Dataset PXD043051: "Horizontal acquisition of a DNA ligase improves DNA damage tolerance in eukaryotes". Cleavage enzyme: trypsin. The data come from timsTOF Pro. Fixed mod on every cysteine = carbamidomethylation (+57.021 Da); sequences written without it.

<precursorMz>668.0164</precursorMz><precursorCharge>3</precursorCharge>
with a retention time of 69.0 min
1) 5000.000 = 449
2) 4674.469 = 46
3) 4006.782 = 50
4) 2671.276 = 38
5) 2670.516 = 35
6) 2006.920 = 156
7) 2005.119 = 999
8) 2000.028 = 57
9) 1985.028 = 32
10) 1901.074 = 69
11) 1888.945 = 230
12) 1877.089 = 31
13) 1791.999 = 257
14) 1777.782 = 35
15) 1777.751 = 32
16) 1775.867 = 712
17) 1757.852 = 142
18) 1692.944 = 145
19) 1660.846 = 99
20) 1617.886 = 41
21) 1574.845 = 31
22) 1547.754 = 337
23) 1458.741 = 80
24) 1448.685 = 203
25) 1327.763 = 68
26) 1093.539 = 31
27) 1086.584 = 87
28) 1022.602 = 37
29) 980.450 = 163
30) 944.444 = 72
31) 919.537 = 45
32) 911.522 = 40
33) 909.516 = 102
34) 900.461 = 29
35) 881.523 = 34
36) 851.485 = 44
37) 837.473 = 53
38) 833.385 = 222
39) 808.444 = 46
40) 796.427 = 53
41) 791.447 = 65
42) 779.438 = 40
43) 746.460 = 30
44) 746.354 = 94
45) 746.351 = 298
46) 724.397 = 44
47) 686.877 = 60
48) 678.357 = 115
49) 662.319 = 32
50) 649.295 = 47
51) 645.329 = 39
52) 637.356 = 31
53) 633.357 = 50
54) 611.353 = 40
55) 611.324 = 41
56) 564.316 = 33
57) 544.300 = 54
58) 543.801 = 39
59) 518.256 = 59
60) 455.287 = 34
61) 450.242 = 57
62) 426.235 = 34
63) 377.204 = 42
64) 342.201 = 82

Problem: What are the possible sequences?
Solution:
  IIDIVCGQDHTLFLTEK, 0.99

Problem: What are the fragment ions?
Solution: 377.204 (y3), 637.356 (y5), 851.485 (y7), 1448.685 (y12), 1547.754 (y13), 1660.846 (y14), 1775.867 (y15), 1888.945 (y16), 342.201 (b3), 455.287 (b4), 1757.852 (y15-H2O)